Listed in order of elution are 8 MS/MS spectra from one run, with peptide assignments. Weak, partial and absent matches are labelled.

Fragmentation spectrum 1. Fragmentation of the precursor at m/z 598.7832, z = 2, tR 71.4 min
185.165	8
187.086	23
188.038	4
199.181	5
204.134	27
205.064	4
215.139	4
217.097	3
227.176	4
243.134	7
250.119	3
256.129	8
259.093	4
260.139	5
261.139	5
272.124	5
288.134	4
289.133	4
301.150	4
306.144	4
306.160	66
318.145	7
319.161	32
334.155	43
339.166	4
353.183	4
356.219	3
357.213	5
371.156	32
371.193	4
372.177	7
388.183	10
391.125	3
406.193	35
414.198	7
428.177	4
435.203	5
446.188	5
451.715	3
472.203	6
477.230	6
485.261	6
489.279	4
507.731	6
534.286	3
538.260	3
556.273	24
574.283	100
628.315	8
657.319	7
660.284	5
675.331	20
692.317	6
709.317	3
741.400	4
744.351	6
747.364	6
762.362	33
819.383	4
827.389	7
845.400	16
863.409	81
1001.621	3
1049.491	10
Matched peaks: 574.283 = y6; 863.409 = y9; 306.160 = a2; 334.155 = b2; 406.193 = y4; 762.362 = y8; 371.156 = int(PASN[Deamidated]); 319.161 = y3; 204.134 = y2; 556.273 = y6-H2O; 675.331 = y7; 845.400 = y9-H2O; 1049.491 = y10; 388.183 = y4-H2O; 256.129 = int(PAS); 657.319 = y7-H2O; 477.230 = y5; 744.351 = y8-H2O; 435.203 = b3; 260.139 = int(WT-CO); 288.134 = int(WT); 301.150 = y3-H2O; 428.177 = int(PASN[Deamidated]G)
Peptide matches:
#1 FWTSTPASN[Deamidated]GK (confident)
Intensity explained: 73%
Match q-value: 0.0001

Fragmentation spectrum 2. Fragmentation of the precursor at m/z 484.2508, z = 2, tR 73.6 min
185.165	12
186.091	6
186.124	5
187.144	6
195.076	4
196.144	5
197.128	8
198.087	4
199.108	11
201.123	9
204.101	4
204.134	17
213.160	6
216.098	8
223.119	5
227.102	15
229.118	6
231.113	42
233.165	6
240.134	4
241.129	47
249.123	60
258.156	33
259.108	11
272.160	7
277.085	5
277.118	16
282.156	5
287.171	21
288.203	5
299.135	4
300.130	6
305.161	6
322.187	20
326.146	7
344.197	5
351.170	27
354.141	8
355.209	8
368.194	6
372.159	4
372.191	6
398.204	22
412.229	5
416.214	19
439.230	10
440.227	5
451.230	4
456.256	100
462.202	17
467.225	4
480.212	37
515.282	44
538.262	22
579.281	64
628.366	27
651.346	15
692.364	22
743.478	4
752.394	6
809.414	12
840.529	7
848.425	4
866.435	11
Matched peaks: 538.262 = y4; 322.187 = y2; 651.346 = y5; 809.414 = y7; 866.435 = y8; 216.098 = b3; 305.161 = y2-NH3; 752.394 = y6; 198.087 = b3-H2O; 299.135 = b4-H2O; 848.425 = y8-H2O; 451.230 = y3
Peptide matches:
#1 TGGTLSEFR (probable)
Intensity explained: 12%
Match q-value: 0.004

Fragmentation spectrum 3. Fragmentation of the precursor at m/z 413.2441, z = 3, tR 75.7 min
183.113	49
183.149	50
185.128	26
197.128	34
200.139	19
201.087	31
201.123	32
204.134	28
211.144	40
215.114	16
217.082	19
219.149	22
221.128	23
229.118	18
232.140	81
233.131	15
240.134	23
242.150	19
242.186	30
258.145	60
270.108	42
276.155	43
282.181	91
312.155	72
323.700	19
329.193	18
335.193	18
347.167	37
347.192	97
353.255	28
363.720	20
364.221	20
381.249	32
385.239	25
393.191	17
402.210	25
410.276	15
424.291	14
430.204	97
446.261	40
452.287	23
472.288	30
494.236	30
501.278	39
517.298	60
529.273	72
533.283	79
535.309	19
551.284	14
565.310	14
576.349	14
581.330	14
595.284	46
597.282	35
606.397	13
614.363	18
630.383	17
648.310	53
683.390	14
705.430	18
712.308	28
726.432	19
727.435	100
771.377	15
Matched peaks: 727.435 = y7; 347.192 = y3; 282.181 = int(PLA); 517.298 = y5; 258.145 = y2-H2O; 276.155 = y2; 270.108 = b3; 446.261 = y4; 381.249 = int(PLAV); 452.287 = int(PLAVA); 364.221 = y7 2+; 242.150 = int(AVA); 630.383 = y6; 410.276 = int(ALKP); 581.330 = int(PLAVAE)
Peptide matches:
#1 SQ[Ammonia-loss]ALKPLAVAEK (likely)

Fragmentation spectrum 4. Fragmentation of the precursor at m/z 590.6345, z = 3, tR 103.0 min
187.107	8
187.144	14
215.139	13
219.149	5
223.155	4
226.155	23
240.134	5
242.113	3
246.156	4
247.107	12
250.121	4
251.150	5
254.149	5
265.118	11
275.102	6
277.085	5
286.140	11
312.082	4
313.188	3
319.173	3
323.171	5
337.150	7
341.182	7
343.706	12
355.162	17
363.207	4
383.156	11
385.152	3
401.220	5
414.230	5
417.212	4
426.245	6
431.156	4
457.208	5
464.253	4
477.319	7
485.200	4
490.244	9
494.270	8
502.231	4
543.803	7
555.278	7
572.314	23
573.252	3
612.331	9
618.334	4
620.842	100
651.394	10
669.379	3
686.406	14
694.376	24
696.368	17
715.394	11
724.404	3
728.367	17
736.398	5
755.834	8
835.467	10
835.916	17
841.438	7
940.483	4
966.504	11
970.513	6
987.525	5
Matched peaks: 620.842 = y13 2+; 694.376 = y14 2+; 572.314 = y12 2+; 355.162 = a4; 835.916 = y17 2+; 686.406 = y7; 343.706 = y7 2+; 286.140 = int(VDA); 383.156 = b4; 612.331 = y13-NH3 2+; 187.107 = int(VS); 494.270 = y10 2+; 555.278 = int(PGVSVD); 341.182 = int(PGVS); 543.803 = y11 2+; 970.513 = y10-NH3; 254.149 = int(PGV); 987.525 = y10; 401.220 = y8 2+; 431.156 = int(D[Dehydrated]GEF); 669.379 = y7-NH3
Peptide matches:
#1 VD[Dehydrated]GEFPGVSVDAGGGLRR (unlikely)
#2 VDGE[Dehydrated]FPGVSVDAGGGLRR (unlikely)
Same sequence; the site is what is uncertain.

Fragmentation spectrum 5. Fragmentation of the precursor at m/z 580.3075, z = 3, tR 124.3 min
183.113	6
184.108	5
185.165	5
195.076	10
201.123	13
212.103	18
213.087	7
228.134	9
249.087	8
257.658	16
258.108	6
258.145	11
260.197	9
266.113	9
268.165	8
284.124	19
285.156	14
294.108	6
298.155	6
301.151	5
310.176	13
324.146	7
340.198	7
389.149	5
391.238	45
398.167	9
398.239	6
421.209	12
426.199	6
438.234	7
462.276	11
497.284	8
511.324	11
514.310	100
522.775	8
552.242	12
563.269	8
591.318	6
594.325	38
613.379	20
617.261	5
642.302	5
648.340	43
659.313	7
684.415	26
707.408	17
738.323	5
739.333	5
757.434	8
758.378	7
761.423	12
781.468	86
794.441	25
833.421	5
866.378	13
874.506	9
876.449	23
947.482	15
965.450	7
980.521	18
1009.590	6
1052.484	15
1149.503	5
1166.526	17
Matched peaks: 594.325 = y5; 794.441 = y7; 980.521 = y8; 707.408 = y6; 310.176 = y2; 421.209 = y3-NH3; 659.313 = b5; 438.234 = y3; 758.378 = b6; 298.155 = b2-NH3
Peptide matches:
#1 WKDQTVWSLGVQYK picked at isotope +1 (probable)
Intensity explained: 16%
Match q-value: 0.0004

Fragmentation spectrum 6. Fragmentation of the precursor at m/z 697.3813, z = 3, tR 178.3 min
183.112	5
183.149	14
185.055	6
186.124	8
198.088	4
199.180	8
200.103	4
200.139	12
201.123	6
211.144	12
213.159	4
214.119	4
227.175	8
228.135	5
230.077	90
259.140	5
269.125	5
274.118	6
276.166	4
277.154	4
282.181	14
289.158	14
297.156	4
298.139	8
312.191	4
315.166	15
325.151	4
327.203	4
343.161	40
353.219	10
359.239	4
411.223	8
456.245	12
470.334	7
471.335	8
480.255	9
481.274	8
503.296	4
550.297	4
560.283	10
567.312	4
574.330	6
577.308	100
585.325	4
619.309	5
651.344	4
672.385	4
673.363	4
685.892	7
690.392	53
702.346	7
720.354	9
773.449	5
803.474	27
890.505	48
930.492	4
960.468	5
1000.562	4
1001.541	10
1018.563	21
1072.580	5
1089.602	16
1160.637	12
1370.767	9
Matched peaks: 577.308 = y5; 230.077 = b2; 690.392 = y6; 890.505 = y8; 343.161 = b3; 803.474 = y7; 1018.563 = y9; 1089.602 = y10; 315.166 = a3; 183.149 = int(PL-CO); 282.181 = int(PLA); 289.158 = y5 2+; 1160.637 = y11; 211.144 = int(PL); 456.245 = b4; 200.139 = int(NI-CO); 560.283 = y5-NH3; 353.219 = int(PLAA); 1370.767 = y13; 720.354 = b6; 480.255 = y4; 199.180 = int(II-CO); 227.175 = int(II); 481.274 = int(PLAAQ); 702.346 = b6-H2O; 685.892 = y13 2+; 201.123 = int(SI); 259.140 = y2-NH3; 228.135 = int(NI); 619.309 = b5; 183.112 = int(SI-H2O); 200.103 = int(AQ); 277.154 = int(IY); 325.151 = b3-H2O; 312.191 = int(TPL); 672.385 = y6-H2O; 930.492 = b8; 276.166 = y2; 673.363 = y6-NH3; 1000.562 = y9-H2O
Peptide matches:
#1 N[Deamidated]NIIYTPLAAQSILPGFTR (possible)
#2 NN[Deamidated]IIYTPLAAQSILPGFTR (possible)
Same sequence; the site is what is uncertain.

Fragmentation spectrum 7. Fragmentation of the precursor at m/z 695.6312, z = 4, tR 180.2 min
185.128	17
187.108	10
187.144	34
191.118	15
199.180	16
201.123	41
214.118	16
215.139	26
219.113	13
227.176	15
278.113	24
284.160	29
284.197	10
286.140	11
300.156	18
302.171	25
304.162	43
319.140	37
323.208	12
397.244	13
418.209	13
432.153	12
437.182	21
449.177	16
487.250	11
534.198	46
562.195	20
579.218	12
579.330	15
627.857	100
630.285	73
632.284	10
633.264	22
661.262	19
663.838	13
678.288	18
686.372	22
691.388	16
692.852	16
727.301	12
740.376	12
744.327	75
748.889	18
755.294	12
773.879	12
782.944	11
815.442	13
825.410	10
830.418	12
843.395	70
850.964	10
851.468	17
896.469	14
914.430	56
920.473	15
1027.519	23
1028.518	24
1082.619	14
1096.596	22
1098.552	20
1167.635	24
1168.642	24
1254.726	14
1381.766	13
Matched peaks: 744.327 = y6; 630.285 = y5; 843.395 = y7; 914.430 = y8; 304.162 = y2; 201.123 = b2; 284.160 = b3-H2O; 302.171 = b3; 1028.518 = y9 isotope; 1027.519 = y9; 1096.596 = y20 2+; 1098.552 = y10; 300.156 = int(LAD); 748.889 = y14 2+; 920.473 = y17 2+; 397.244 = b4-H2O; 727.301 = y6-NH3; 740.376 = y14-NH3 2+; 286.140 = int(ADV); 284.197 = int(VAI)
Peptide matches:
#1 SITIATVRPETILADVAIAVNPNDER picked at isotope +1 (probable)
Intensity explained: 42%
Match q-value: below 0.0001

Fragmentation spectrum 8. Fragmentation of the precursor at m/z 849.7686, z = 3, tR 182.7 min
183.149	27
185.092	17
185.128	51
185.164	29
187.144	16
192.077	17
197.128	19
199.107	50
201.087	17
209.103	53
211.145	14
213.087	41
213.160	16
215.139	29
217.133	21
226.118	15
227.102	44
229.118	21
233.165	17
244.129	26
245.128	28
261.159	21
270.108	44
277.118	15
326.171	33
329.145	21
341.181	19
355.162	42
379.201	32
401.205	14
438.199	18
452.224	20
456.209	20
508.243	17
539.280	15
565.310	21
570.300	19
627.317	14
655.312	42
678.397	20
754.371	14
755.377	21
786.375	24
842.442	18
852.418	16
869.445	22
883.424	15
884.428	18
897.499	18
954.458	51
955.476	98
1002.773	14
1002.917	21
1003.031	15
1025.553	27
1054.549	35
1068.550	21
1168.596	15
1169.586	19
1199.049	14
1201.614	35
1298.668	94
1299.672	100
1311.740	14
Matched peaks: 209.103 = b2; 954.458 = y8; 655.312 = y5; 379.201 = y3; 565.310 = b5; 755.377 = y6 isotope; 678.397 = b6; 452.224 = b4; 1169.586 = y20 2+; 884.428 = y7 isotope; 508.243 = y4; 852.418 = y15-H2O 2+; 1168.596 = y10; 883.424 = y7; 754.371 = y6
Peptide matches:
#1 AHKDLIFAQPEQTLAEVFETMK picked at isotope +1 (likely)
#2 AHKDLIFAQ[Deamidated]PEQTLAEVFETMK (unlikely)
The 1 Da shift has two readings: isotope or deamidation.

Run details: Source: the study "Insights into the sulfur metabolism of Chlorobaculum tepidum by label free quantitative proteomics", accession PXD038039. The sample was obtained from Chlorobaculum tepidum TLS. Recorded for this sample: material: whole cell lysate; time: 20 hours post incubation. The digest was prepared with trypsin. Spectra were acquired by HCD fragmentation.